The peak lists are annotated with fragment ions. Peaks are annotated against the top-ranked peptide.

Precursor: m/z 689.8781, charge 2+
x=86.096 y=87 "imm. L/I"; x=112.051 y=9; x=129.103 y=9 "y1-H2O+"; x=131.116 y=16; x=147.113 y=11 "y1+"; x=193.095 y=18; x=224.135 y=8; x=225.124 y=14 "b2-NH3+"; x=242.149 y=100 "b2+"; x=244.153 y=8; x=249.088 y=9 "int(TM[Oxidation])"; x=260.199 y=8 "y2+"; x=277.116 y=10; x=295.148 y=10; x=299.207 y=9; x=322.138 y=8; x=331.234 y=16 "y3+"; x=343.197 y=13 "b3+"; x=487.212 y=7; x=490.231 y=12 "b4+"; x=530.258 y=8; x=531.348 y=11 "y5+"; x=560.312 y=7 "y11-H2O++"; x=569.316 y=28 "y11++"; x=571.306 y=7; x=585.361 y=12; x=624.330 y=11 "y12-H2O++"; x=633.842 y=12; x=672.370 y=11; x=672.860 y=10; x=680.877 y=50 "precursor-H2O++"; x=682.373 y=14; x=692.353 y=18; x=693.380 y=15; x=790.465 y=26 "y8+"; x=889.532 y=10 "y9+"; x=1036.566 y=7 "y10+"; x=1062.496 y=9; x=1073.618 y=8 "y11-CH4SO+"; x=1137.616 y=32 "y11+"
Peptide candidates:
  LQTM[Oxidation]VTGTTVAIK, secure
Calculated mass: 1377.7538 Da
Backbone bonds with an ion: 8 of 12
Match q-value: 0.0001
Measured neutral mass: 1377.742 Da
Order not fixed by the main ion series: L1-Q2, T6-T8, T9-V10

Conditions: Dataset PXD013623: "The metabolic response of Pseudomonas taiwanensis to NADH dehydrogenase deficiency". Species sampled: Pseudomonas taiwanensis. The enzyme used for digestion was trypsin. The mass spectrometer was 6550 iFunnel Q-TOF LC/MS.